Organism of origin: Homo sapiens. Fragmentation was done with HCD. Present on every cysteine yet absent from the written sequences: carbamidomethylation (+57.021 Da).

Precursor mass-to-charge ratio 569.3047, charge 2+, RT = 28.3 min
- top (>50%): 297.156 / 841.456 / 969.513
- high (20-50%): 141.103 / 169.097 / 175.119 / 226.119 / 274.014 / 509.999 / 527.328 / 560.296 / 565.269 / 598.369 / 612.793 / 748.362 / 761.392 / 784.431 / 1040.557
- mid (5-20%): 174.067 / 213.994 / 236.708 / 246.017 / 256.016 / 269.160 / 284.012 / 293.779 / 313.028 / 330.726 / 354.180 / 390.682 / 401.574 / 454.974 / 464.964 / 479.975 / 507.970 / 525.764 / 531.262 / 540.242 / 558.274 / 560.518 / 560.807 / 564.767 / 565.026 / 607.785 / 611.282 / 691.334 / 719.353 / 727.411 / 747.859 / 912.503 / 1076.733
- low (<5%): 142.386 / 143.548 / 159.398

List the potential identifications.
PAGAGGEAPAALR, firm

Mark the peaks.
  969.513 y11
  841.456 y9
  297.156 b4
  169.097 b2
  527.328 y5
  226.119 b3
  598.369 y6
  784.431 y8
  560.296 parent-H2O^2+
  1040.557 y12
  141.103 a2
  175.119 y1
  611.282 b8
  540.242 b7
  727.411 y7
  269.160 a4
  354.180 b5

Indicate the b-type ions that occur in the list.
b2, b3, b4, b5, b7 and b8.

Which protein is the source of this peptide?
Exosome complex component MTR3 (EXOSC6, Q5RKV6), residues 81 to 93.

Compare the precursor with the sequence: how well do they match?
From the calculated m/z, 569.3042, an error of +0.9 ppm follows.